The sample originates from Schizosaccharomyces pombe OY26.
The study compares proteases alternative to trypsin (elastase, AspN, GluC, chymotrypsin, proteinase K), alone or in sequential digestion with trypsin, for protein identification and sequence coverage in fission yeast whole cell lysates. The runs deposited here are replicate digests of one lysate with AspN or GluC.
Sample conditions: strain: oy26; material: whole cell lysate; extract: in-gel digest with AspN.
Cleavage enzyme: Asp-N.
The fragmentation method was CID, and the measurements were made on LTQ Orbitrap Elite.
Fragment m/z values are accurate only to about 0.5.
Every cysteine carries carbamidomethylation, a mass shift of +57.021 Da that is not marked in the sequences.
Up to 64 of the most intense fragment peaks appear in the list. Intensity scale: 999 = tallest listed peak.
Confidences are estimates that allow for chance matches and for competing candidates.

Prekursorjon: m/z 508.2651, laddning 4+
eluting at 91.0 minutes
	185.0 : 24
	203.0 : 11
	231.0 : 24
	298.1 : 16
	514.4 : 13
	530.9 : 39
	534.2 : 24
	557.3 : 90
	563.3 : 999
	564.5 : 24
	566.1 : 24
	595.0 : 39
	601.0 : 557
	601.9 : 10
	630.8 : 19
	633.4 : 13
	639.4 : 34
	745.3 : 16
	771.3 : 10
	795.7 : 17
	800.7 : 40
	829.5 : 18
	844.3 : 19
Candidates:
1) DDIPTTKEAFWYRKLF - 99%
Chemical formula: C97H140N22O26
Precursor mass error: +0.2 ppm
Bonds covered: 3 of 15
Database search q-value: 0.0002
Neutral mass: 2029.031 Da
What each peak is: b2 231.0 | y4 563.3 | y8^2 566.1 | y14^3 601.0